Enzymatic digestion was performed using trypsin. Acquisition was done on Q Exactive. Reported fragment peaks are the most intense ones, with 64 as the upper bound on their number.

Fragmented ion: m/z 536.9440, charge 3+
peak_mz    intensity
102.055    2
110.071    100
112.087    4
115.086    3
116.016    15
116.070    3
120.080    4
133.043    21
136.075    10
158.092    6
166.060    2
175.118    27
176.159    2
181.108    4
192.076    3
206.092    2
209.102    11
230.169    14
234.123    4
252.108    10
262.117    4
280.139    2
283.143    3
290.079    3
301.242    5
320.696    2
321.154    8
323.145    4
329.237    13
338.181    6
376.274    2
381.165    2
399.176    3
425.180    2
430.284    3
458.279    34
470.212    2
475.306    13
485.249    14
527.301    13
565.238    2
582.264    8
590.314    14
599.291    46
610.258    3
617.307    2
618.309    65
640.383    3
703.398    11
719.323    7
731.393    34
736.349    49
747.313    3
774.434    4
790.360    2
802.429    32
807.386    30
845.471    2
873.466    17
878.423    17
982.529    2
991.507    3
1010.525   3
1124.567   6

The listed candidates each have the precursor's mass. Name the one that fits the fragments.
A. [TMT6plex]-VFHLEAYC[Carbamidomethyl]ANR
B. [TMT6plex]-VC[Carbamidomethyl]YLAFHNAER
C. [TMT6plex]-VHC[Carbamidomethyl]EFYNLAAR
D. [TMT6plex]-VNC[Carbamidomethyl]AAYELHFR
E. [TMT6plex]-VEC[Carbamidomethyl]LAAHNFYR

Answer: E, [TMT6plex]-VEC[Carbamidomethyl]LAAHNFYR. Compare the matched b and y ions: 2 for A, 2 for B, 3 for C, 2 for D and 16 for E.

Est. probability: 99%
Annotation: imm(E) (102.055) | imm(H) (110.071) | imm(R-NH3) (112.087) | imm(F) (120.080) | imm(C(cam)) (133.043) | imm(Y) (136.075) | y1-NH3 (158.092) | y1 (175.118) | int(AH-CO) (181.108) | int(AH) (209.102) | intact tag (230.169) | int(NF-CO) (234.123) | int(HN) (252.108) | int(NF) (262.117) | int(AAH) (280.139) | int(EC[Carbamidomethyl]) (290.079) | a1 (301.242) | y2-NH3 (321.154) | int(AHN) (323.145) | b1 (329.237) | y2 (338.181) | int(HNF) (399.176) | int(NFY) (425.180) | a2 (430.284) | b2 (458.279) | int(AHNF) (470.212) | y3 (485.249) | y4-NH3 (582.264) | a3 (590.314) | y4 (599.291) | b3 (618.309) | a4 (703.398) | y5-NH3 (719.323) | b4 (731.393) | y5 (736.349) | a5 (774.434) | y6-NH3 (790.360) | b5 (802.429) | y6 (807.386) | a6 (845.471) | b6 (873.466) | y7 (878.423) | a7 (982.529) | y8 (991.507) | b7 (1010.525) | b8 (1124.567)